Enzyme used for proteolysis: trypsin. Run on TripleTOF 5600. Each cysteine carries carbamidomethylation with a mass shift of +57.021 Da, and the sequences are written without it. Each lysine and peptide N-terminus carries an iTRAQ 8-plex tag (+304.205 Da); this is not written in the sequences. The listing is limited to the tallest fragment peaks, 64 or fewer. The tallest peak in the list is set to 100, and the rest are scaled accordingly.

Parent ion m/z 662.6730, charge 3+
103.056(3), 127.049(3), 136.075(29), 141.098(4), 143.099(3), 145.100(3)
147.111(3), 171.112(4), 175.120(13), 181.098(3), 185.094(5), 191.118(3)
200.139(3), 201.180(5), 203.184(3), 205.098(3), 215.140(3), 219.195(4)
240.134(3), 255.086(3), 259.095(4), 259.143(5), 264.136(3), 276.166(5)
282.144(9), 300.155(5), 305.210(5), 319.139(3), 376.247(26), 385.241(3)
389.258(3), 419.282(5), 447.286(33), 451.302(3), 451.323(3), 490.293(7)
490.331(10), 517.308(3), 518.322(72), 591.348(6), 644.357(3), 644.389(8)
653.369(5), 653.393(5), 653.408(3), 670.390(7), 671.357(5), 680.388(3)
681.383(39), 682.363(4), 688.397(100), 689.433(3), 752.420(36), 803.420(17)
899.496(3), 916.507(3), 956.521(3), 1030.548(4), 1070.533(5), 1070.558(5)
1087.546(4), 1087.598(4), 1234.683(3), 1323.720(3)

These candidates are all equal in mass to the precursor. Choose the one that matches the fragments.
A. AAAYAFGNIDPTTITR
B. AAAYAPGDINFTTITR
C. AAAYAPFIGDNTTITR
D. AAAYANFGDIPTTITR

A, which is AAAYAFGNIDPTTITR.

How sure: 99%
Interpreted peaks: [(136.075, "Imm-Y"), (175.120, "y1"), (205.098, "internal-FG"), (215.140, "internal-TI"), (259.143, "y2-NH3"), (276.166, "y2"), (282.144, "internal-PTT-H2O"), (300.155, "internal-PTT"), (305.210, "intact tag"), (319.139, "internal-FGN"), (376.247, "b1"), (389.258, "y3"), (419.282, "a2"), (447.286, "b2"), (490.293, "y4"), (490.331, "a3"), (518.322, "b3"), (591.348, "y5"), (644.357, "y12-H2O^2+"), (653.393, "a4"), (670.390, "y6-H2O"), (671.357, "y6-NH3"), (681.383, "b4"), (688.397, "y6"), (752.420, "b5"), (803.420, "y7"), (899.496, "b6"), (916.507, "y8"), (956.521, "b7"), (1030.548, "y9"), (1070.558, "b8"), (1087.598, "y10")]